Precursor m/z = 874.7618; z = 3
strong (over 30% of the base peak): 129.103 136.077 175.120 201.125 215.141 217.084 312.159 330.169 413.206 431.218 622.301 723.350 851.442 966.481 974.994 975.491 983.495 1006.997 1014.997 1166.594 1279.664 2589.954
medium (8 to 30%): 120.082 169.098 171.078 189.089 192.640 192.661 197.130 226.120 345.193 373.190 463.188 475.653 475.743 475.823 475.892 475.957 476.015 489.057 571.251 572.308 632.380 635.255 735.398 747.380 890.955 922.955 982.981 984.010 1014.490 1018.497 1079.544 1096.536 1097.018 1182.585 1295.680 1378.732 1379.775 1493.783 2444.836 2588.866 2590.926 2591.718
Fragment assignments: 175.120 = y(1) +R | 622.301 = y(5) | 723.350 = y(6) +T | 851.442 = y(7) +K | 966.481 = y(8) +D | 1079.544 = y(9) +I | 1166.594 = y(10) +S | 1279.664 = y(11) +I | 1378.732 = y(12) +V | 1493.783 = y(13) +D | 747.380 = y(13)^2+ | 922.955 = y(16)^2+ +GFM(+15.99) | 1014.997 = y(18)^2+ +P(+15.99)A | 1096.536 = y(19)^2+ +Y | 217.084 = b(2) +TD | 330.169 = b(3) +I | 431.218 = b(4) +T | 890.955 = y(16)-CH4SO^2+ | 312.159 = b(3)-H2O | 413.206 = b(4)-H2O | 189.089 = a(2) | 197.130 = int IT-H2O | 201.125 = int IS | 215.141 = int IT | 120.082 = Imm-F | 136.077 = Imm-Y
Proposed peptide: TDITYP(+15.99)AGFM(+15.99)DVISIDKTGENFR (prob. 0.70)
Neutral mass: 2621.264 Da

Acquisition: The sample originates from Homo sapiens. Peptides were produced with trypsin as the protease. The mass spectrometer used was Q Exactive, with HCD as the fragmentation method.